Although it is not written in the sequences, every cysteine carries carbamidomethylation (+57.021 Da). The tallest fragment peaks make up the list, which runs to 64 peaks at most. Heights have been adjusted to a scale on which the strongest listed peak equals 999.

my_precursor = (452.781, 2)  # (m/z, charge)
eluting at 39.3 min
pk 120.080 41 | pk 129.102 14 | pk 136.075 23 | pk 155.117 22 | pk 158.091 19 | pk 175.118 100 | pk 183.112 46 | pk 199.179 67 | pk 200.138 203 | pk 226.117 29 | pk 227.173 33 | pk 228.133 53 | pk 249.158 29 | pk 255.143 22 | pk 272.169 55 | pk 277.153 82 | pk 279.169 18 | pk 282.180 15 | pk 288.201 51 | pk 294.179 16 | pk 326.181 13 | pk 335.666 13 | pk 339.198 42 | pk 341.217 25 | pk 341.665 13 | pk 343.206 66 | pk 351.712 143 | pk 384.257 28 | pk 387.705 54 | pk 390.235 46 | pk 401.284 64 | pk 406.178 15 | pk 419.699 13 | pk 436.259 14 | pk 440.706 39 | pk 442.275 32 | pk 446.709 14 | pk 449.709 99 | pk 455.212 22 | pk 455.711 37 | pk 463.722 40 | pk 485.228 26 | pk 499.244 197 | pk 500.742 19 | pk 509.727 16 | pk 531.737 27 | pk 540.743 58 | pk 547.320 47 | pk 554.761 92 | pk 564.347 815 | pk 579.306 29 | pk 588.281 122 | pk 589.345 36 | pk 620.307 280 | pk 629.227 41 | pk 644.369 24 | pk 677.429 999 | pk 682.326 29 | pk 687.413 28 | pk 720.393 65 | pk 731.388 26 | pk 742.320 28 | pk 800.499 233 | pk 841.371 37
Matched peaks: 175.118: y1 +R, 288.201: y2 +L, 401.284: y3 +L, 564.347: y4 +Y, 677.429: y5 +I, 228.133: b2 +NL, 341.217: b3 +I, 158.091: y1-NH3, 384.257: y3-NH3, 547.320: y4-NH3, 200.138: a2, 199.179: internal LI-CO, 227.173: internal LI, 249.158: internal IY-CO, 277.153: internal IY, 390.235: internal LIY, 136.075: immonium Y
Matches:
1. NLIYLLR: secure
Modifications: none | Formula: C43H73N11O10 | Calculated monoisotopic mass: 903.5542 Da | Explained intensity: 53% | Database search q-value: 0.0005 | Measured neutral mass: 903.547 Da

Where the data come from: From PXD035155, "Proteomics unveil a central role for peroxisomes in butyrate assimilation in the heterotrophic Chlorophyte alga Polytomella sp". Origin (species): Polytomella sp. SAG 198.80. Proteolysis: trypsin. The instrument in this experiment was Q Exactive HF.